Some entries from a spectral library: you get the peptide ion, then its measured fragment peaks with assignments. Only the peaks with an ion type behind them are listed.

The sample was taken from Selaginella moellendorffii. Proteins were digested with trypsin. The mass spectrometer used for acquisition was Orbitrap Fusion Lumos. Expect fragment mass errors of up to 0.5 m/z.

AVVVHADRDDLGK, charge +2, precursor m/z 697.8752
506.45|12 (b5);613.01|11 (y11²⁺);688.62|100 (p-H2O²⁺)
889.54|14 (y8)
Reliability: 0.98